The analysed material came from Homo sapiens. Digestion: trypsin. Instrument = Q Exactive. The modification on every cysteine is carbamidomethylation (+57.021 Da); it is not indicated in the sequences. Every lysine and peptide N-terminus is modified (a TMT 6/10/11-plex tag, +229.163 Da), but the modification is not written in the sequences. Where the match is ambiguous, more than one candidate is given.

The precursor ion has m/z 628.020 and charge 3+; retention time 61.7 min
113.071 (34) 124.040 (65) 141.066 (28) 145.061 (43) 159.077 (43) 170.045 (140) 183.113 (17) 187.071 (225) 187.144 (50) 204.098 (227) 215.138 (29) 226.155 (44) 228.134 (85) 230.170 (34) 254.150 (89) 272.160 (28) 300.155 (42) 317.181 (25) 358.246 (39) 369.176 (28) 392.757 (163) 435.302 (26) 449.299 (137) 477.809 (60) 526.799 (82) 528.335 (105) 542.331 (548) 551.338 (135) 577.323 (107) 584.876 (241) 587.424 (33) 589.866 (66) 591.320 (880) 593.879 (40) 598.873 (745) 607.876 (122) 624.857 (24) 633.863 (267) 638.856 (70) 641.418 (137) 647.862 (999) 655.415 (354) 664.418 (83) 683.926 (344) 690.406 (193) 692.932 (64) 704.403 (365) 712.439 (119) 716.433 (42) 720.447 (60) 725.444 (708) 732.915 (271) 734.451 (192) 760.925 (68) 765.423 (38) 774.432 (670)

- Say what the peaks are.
  141.066	int(GT-H2O)
159.077	int(GT)
187.071	y2-NH3+
187.144	int(TL-CO)
204.098	y2+
215.138	int(TL)
228.134	int(LN)
230.170	intact tag
254.150	int(IGT-H2O)
272.160	int(IGT)
300.155	y3-NH3+
317.181	y3+
358.246	b2++
392.757	b3-H3PO4++
449.299	b4-H3PO4++
477.809	b5-H3PO4++
526.799	b5++
542.331	b6-H3PO4++
587.424	b1+
591.320	b6++
598.873	b7-H3PO4++
638.856	b7-H2O++
647.862	b7++
655.415	b8-H3PO4++
683.926	b9-H3PO4++
704.403	b8++
732.915	b9++
734.451	b10-H3PO4++
774.432	b10-H2O++

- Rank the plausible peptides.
  KQS[Phospho]LGELIGTLNA
Reliability: firm

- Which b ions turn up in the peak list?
  b1, b2, b5, b6, b7, b8 and b9.